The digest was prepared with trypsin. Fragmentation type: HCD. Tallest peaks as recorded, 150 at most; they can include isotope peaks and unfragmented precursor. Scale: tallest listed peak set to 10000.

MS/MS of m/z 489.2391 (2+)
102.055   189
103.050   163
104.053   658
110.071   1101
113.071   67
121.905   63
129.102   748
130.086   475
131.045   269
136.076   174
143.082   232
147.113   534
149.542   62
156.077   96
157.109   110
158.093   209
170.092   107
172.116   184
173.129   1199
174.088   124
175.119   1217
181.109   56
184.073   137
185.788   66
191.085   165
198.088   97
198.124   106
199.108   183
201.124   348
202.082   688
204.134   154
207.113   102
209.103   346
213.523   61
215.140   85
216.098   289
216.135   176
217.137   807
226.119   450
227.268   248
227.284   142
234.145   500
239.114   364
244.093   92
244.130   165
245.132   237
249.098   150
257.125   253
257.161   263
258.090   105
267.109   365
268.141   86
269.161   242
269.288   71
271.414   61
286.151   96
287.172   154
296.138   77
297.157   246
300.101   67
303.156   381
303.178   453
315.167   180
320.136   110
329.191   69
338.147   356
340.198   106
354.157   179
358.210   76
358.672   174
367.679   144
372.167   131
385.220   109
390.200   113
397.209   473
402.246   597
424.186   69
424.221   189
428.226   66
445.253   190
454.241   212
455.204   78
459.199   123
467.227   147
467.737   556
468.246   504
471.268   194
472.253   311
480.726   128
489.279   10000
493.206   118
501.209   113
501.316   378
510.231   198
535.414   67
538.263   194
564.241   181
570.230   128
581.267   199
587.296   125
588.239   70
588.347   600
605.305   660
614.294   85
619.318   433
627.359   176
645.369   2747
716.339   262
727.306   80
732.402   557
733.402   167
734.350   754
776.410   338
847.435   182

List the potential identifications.
- [Carbamyl]-SLEHAYSK 0.90

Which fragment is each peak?
110.07: imm(H); 734.35: y6+; 129.10: y1-H2O+; 605.31: y5+; 147.11: y1+; 468.25: y4+; 234.15: y2+; 130.09: y1-NH3+; 397.21: y3+; 226.12: b2-H2O+; 303.16: y5++; 338.15: internal-EHA; 131.05: b1+; 716.34: y6-H2O+; 581.27: b5+; 510.23: b4+; 424.22: y7++; 102.06: imm(E); 847.44: y7+; 216.14: a2+; 136.08: imm(Y); 358.67: y6-H2O++; 244.13: b2+; 103.05: a1+; 367.68: y6++; 372.17: internal-HAY; 480.73: parent-NH3++; 587.30: y5-H2O+; 459.20: internal-HAYS; 501.21: internal-EHAY; 320.14: internal-EHA-H2O

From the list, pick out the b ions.
b1, b2, b4 and b5.